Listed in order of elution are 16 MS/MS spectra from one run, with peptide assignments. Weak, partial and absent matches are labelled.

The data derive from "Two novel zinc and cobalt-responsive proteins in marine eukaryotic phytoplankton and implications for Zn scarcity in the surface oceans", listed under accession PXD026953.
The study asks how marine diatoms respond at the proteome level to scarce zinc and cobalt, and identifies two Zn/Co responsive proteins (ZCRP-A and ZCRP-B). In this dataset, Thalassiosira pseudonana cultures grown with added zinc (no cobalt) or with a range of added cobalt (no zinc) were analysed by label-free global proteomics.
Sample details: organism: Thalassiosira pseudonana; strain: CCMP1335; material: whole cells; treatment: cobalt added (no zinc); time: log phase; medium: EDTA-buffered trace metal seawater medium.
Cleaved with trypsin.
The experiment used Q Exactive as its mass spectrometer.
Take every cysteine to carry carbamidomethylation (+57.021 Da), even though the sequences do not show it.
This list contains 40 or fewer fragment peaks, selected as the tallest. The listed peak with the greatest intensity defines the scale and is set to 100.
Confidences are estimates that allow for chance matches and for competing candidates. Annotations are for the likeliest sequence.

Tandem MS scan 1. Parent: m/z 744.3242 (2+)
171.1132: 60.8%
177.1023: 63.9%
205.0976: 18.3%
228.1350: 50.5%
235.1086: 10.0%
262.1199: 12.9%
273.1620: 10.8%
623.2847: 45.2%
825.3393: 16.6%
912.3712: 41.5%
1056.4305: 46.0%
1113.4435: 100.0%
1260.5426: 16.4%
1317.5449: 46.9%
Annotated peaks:
| m/z | ion |
|---|---|
| 623.2847 | y6 |
| 825.3393 | y8 +SD |
| 912.3712 | y9 +S |
| 1056.4305 | y11 +GS |
| 1113.4435 | y12 +G |
| 1317.5449 | y14 +GF |
| 171.1132 | b2 +AV |
| 228.1350 | b3 +G |
| 177.1023 | int GF-CO |
| 205.0976 | int GF |
| 262.1199 | int GFG |
Best match: AVGFGGSSSDSGNSMK
Match probability: 90%
Modified residues: none
Precursor error: -1.3 ppm
Intensity explained: 93%

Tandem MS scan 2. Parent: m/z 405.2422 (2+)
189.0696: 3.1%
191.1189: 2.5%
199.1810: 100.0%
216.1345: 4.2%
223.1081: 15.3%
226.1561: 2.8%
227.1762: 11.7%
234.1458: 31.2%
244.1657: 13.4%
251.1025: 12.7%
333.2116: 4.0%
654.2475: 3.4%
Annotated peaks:
| m/z | ion |
|---|---|
| 234.1458 | y2 +SK |
| 333.2116 | y3 +V |
| 227.1762 | b2 +LI |
| 216.1345 | y2-H2O |
| 199.1810 | a2 |
| 223.1081 | int SY-CO |
| 251.1025 | int SY |
Best match: LISYVSK
Match probability: 35%
Next best: other, probability 65%

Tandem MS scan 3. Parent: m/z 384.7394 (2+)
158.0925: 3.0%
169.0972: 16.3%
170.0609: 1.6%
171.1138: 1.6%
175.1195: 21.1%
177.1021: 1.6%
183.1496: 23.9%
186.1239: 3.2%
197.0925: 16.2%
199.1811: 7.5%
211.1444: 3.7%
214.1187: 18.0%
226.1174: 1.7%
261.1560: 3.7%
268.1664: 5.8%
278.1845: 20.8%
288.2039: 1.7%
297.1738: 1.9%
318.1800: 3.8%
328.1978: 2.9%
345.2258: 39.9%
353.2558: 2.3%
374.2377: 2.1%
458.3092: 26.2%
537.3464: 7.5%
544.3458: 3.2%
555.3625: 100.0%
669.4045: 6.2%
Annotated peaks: nothing assigned
Best match: not identified

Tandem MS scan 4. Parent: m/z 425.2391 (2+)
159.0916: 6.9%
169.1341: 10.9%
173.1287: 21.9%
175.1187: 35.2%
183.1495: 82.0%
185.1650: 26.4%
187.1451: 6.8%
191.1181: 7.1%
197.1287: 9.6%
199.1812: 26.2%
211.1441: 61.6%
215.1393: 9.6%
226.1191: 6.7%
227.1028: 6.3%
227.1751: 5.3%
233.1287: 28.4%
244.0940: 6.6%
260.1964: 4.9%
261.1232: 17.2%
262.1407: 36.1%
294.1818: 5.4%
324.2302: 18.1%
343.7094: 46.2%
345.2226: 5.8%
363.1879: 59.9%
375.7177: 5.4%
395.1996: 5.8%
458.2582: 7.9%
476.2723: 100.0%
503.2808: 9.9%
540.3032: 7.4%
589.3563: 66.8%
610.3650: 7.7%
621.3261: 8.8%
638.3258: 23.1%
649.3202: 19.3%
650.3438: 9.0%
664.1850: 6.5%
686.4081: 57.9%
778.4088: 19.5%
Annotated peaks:
| m/z | ion |
|---|---|
| 260.1964 | y2 +IK |
| 476.2723 | y4 +DT |
| 589.3563 | y5 +I |
| 686.4081 | y6 +P |
| 343.7094 | y6(2+) |
| 261.1232 | b2 +YP |
| 458.2582 | y4-H2O |
| 233.1287 | a2 |
| 540.3032 | int PIDTI |
Best match: YPIDTIK
Match probability: 35%
Next best: YPIITDK, probability 30%; other, probability 35%
The fragments do not clearly separate these candidates.

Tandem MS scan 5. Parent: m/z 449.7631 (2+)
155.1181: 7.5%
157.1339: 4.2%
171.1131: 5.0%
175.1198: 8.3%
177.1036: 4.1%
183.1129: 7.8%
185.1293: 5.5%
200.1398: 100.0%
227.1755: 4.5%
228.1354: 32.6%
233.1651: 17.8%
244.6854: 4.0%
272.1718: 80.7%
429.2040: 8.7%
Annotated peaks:
| m/z | ion |
|---|---|
| 175.1198 | y1 +R |
| 272.1718 | y2 +P |
| 200.1398 | b2 +KA |
| 183.1129 | b2-NH3 |
Best match: KAEAARPR
Match probability: 25%
Next best: other, probability 75%

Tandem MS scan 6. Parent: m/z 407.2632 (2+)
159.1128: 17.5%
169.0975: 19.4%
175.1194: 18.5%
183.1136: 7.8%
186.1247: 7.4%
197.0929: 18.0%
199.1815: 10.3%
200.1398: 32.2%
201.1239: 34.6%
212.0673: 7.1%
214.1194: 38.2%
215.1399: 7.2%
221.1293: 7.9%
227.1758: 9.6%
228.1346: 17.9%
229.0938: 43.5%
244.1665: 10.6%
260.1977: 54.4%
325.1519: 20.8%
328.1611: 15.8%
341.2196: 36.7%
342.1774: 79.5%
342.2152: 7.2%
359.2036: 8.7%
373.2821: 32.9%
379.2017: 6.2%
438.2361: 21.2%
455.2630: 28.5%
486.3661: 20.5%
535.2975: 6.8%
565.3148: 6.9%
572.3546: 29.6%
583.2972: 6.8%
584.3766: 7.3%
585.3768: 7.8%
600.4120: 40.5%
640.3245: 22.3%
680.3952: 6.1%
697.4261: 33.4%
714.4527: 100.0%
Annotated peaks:
| m/z | ion |
|---|---|
| 260.1977 | y2 +LK |
| 373.2821 | y3 +L |
| 486.3661 | y4 +L |
| 600.4120 | y5 +N |
| 714.4527 | y6 +N |
| 214.1194 | b2 +VN |
| 328.1611 | b3 +N |
| 697.4261 | y6-NH3 |
| 197.0929 | b2-NH3 |
| 186.1247 | a2 |
| 341.2196 | int NLL |
| 342.1774 | int NNL |
| 455.2630 | int NNLL |
Best match: VNNLLLK
Match probability: 85%
Next best: other, probability 15%
Modified residues: none
Precursor error: -0.2 ppm
Intensity explained: 56%

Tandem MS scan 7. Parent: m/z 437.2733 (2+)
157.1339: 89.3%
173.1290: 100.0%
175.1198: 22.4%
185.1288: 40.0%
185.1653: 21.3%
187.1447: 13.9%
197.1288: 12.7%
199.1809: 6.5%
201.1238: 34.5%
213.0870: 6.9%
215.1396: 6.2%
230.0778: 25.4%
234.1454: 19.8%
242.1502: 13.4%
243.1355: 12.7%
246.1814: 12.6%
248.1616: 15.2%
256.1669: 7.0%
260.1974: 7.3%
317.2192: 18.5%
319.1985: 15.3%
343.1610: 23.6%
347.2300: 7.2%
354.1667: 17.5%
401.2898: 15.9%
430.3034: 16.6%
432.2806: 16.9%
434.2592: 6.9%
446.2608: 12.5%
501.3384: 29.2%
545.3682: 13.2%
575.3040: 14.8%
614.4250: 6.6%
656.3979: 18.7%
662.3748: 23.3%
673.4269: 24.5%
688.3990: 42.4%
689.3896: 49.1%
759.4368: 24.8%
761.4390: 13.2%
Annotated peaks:
| m/z | ion |
|---|---|
| 248.1616 | y2 +TK |
| 319.1985 | y3 +A |
| 432.2806 | y4 +L |
| 545.3682 | y5 +I |
| 673.4269 | y6 +Q |
| 201.1238 | b2 +SL |
| 656.3979 | y6-NH3 |
| 173.1290 | a2 |
Best match: SLQILATK
Match probability: 90%
Modified residues: none
Precursor error: -1.2 ppm
Intensity explained: 27%

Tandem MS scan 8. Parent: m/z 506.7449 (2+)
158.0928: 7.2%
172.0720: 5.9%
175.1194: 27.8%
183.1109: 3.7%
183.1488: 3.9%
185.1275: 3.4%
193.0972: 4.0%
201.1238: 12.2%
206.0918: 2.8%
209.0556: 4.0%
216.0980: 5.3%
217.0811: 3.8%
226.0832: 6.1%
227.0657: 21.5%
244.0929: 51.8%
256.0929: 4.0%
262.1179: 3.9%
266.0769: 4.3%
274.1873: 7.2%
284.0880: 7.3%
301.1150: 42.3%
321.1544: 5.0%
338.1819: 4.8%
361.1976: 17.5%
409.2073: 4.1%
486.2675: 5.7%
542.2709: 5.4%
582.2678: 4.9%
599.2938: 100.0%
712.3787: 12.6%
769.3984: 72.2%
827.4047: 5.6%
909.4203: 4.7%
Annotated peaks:
| m/z | ion |
|---|---|
| 175.1194 | y1 +R |
| 338.1819 | y2 +Y |
| 542.2709 | y4 +GF |
| 599.2938 | y5 +G |
| 712.3787 | y6 +I |
| 769.3984 | y7 +G |
| 244.0929 | b2 +DQ |
| 301.1150 | b3 +G |
| 158.0928 | y1-NH3 |
| 321.1544 | y2-NH3 |
| 582.2678 | y5-NH3 |
| 226.0832 | b2-H2O |
| 227.0657 | b2-NH3 |
| 284.0880 | b3-NH3 |
| 216.0980 | a2 |
| 262.1179 | int GGF |
Best match: DQGIGGFYR
Match probability: 98%
Modified residues: none
Precursor error: -2.1 ppm
Intensity explained: 80%

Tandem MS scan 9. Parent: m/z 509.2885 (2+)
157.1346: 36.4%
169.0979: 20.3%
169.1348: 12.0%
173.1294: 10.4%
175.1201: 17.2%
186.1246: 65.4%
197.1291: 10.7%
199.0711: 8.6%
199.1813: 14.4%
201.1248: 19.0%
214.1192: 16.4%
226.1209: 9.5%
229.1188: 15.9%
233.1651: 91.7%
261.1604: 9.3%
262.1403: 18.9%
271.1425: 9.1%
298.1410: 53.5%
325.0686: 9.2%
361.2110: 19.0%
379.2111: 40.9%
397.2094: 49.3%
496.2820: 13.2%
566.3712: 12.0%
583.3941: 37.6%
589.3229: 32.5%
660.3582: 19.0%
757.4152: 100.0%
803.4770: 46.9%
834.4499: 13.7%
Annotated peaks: nothing assigned
Best match: no confident match

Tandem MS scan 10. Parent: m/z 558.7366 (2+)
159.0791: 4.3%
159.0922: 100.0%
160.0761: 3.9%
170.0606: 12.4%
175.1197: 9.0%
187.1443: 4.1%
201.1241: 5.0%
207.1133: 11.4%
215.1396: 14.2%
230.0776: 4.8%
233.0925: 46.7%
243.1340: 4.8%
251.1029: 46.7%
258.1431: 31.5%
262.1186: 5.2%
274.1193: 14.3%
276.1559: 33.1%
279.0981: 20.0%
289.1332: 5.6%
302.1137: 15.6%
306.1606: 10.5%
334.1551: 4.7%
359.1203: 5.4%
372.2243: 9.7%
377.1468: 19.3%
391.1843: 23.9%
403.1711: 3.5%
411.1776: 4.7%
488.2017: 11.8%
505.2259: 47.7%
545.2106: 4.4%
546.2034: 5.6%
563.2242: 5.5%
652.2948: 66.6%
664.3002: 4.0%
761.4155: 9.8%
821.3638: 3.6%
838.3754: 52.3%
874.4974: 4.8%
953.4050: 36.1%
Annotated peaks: nothing assigned
Best match: unknown

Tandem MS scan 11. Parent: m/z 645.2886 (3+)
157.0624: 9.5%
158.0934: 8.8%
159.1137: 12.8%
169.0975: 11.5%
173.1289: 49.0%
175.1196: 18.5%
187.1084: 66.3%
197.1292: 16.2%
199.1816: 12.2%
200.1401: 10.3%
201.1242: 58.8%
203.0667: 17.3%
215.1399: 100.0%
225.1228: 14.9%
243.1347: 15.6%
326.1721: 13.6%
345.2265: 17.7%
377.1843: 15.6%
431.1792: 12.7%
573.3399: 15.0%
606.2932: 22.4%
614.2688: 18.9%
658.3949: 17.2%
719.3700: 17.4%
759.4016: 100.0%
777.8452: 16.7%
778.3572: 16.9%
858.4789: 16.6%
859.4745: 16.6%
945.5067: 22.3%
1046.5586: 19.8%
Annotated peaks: nothing assigned
Best match: none found

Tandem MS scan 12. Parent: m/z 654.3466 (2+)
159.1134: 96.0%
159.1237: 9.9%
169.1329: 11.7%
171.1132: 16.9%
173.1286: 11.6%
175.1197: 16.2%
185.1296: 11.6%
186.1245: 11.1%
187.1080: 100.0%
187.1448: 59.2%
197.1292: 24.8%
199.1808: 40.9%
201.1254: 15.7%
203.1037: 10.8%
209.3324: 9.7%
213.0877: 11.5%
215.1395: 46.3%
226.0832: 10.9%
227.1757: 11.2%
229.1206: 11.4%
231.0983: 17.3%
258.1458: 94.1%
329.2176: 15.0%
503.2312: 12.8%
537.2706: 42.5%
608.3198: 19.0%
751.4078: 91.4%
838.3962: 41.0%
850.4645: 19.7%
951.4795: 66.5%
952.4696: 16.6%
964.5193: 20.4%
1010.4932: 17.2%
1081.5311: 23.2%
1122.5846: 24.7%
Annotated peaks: nothing assigned
Best match: not identified

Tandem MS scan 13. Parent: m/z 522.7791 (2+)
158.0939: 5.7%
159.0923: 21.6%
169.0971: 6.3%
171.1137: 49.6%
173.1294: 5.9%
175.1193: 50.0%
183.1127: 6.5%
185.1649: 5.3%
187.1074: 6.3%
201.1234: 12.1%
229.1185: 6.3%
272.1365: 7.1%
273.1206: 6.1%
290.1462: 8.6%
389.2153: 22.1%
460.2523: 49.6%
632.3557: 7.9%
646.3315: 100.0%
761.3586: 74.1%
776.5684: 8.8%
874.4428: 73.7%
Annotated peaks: nothing assigned
Best match: no reliable match

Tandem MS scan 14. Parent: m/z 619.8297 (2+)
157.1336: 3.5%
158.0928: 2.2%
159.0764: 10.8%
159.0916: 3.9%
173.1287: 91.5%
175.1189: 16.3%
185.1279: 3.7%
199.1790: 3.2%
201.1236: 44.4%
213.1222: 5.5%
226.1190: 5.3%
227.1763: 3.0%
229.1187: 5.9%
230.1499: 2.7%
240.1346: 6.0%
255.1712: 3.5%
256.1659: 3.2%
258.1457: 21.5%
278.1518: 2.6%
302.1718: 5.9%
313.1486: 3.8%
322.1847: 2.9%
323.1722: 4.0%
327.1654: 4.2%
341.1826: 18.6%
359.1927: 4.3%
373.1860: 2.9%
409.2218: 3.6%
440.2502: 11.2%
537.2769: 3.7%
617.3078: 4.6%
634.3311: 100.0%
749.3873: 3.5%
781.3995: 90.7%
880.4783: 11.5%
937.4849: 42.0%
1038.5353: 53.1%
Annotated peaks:
| m/z | ion |
|---|---|
| 322.1847 | y2 +RF |
| 937.4849 | y8 |
| 1038.5353 | y9 +T |
| 201.1236 | b2 +SL |
| 302.1718 | b3 +T |
| 359.1927 | b4 +G |
| 341.1826 | b4-H2O |
| 173.1287 | a2 |
| 159.0764 | int TG |
| 229.1187 | int ID |
| 240.1346 | int GSI-H2O |
| 258.1457 | int GSI |
Best match: SLTGSIDSRRF
Match probability: 35%
Next best: other, probability 65%

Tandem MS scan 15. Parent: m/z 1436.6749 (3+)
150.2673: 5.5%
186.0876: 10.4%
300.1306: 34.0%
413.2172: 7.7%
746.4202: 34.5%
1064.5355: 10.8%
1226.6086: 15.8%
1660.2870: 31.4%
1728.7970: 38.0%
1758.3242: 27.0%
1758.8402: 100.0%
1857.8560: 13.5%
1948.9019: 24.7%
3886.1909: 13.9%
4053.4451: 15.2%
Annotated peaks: nothing assigned
Best match: unknown

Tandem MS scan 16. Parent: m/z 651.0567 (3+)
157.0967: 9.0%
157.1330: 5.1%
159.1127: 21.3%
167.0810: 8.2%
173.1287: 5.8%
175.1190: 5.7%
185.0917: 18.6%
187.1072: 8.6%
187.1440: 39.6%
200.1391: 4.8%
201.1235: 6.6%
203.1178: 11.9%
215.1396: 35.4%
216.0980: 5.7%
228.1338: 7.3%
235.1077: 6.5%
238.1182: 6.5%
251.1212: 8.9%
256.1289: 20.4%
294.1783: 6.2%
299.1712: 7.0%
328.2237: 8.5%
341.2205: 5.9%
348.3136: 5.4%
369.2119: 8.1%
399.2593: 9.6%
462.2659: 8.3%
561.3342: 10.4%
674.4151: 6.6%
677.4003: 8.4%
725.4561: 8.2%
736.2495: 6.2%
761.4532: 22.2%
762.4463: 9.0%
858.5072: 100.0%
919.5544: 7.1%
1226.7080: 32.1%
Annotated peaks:
| m/z | ion |
|---|---|
| 175.1190 | y1 +R |
| 462.2659 | y4 +SSI |
| 561.3342 | y5 +V |
| 674.4151 | y6 +L |
| 761.4532 | y7 +S |
| 858.5072 | y8 +P |
| 1226.7080 | y12 |
| 215.1396 | b2 +TI |
| 328.2237 | b3 +I |
| 399.2593 | b4 +A |
| 725.4561 | b7 +VQV |
| 187.1440 | a2 |
| 157.0967 | int PS-CO |
| 159.1127 | int VS-CO |
| 167.0810 | int PS-H2O |
| 173.1287 | int SL-CO |
| 185.0917 | int PS |
| 187.1072 | int VS |
| 200.1391 | int VQ-CO |
| 201.1235 | int SL |
| 228.1338 | int VQ |
| 238.1182 | int PSA-H2O |
| 256.1289 | int PSA |
| 299.1712 | int AVQ |
| 369.2119 | int PSAL |
Best match: TIIAVQVPSALPSLVSSIR
Match probability: 99%
Modified residues: none
Precursor error: -1.6 ppm
Intensity explained: 83%